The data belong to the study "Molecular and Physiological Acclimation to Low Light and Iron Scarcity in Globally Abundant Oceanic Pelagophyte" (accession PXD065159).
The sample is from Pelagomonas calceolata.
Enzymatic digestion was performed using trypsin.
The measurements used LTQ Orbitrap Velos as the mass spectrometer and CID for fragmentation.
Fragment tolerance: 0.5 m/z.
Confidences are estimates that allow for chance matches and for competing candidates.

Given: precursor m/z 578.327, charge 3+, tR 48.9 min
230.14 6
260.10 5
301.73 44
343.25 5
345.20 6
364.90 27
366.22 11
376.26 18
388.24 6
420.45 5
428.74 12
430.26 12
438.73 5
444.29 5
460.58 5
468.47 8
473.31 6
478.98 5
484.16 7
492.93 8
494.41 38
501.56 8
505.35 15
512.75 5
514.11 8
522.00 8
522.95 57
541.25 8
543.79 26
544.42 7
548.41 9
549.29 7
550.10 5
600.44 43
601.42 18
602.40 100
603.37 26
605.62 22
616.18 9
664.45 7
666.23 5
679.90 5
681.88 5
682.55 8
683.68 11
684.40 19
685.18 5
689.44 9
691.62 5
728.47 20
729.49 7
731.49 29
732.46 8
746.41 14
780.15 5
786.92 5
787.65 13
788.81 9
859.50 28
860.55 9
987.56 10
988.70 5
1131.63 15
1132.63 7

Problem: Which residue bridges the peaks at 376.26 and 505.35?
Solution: The residue matching the gap of 129.09 is glutamate (E), residue mass 129.04.

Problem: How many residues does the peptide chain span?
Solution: It contains 12 residues.

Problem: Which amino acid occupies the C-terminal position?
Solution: Residue: lysine (K).

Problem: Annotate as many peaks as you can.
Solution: 376.26 -> y1 +K[TMT6plex], 505.35 -> y2 +E, 602.40 -> y3 +P, 301.73 -> y3(2+), 689.44 -> y4 +S, 345.20 -> y4(2+), 746.41 -> y5 +G, 343.25 -> b1 +[TMT6plex]-L, 600.44 -> b4 +GTV, 731.49 -> b5 +M, 366.22 -> b5(2+), 859.50 -> b6 +Q, 430.26 -> b6(2+), 987.56 -> b7 +Q, 494.41 -> b7(2+), 522.95 -> b8(2+) +G, 1131.63 -> b9 +S, 728.47 -> y5-H2O, 428.74 -> y6-H2O(2+), 492.93 -> y7-H2O(2+), 473.31 -> a3, 601.42 -> b4+i, 603.37 -> y3+i, 732.46 -> b5+i, 860.55 -> b6+i, 988.70 -> b7+i, 1132.63 -> b9+i

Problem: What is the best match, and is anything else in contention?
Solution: [TMT6plex]-LGTVMQQGSPEK[TMT6plex]
Confidence: secure
Runners-up: none in contention